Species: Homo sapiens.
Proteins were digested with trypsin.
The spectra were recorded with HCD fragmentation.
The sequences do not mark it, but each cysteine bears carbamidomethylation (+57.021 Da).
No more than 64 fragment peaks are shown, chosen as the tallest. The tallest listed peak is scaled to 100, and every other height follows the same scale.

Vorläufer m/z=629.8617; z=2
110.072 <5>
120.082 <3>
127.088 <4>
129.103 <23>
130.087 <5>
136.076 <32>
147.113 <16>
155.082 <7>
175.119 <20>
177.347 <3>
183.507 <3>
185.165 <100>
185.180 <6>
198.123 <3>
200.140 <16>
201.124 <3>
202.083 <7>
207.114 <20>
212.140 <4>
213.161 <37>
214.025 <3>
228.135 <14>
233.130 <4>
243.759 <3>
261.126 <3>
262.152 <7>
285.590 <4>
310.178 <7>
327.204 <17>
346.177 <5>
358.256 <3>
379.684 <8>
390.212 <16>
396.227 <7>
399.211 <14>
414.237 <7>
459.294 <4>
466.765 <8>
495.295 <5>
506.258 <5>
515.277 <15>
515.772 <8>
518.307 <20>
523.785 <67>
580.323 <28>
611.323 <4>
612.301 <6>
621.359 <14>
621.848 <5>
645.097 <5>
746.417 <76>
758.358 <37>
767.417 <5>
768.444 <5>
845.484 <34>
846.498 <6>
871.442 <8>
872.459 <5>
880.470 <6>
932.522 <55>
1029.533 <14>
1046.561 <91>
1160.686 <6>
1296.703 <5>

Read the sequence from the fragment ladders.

Precursor record: m/z 629.8617 | charge 2+ | neutral mass 1257.709 Da.

The y ladder begins at 19.018 (water plus a proton) and is read from the C-terminus:
y1 175.119: +156.101 = R
y2 262.152: +87.033 = S
y3 390.212: +128.060 = Q
y4 518.307: +128.095 = K
y6 746.417: +228.110 = maybe D + L/I, or E + V, or M + P; order not shown
y7 845.484: +99.067 = V
y8 932.522: +87.038 = S
y9 1046.561: +114.039 = N
Remainder from the last y ion to MH+: 212.16 = maybe L/I + V; order not shown

b ions read from the N-terminal end; the starting point is a proton (1.007):
b2 213.161: +212.154 = maybe L/I + V; order not shown
b3 327.204: +114.043 = N
b4 414.237: +87.033 = S

The steps fix [gap 212.154]NSV[gap 228.110]KQSR, where a mass stands for residues that they leave open.

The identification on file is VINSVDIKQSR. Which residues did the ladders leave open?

212.154 = VI (calculated 212.152)
228.110 = DI (calculated 228.111)
Its calculated mass is 1257.704 Da, and the precursor gives 1257.709.

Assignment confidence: near certain, 99%
Fragment ions:
y1 175.119
a2 185.165
internal IN-CO 200.140
internal NS 202.083
b2 213.161
internal IN 228.135
y2 262.152
b3-NH3 310.178
b3 327.204
y3 390.212
b4-H2O 396.227
b4 414.237
y8++ 466.765
b5-H2O 495.295
y9-NH3++ 515.277
y4 518.307
y9++ 523.785
y10++ 580.323
y6 746.417
y7 845.484
y8 932.522
y9-NH3 1029.533
y9 1046.561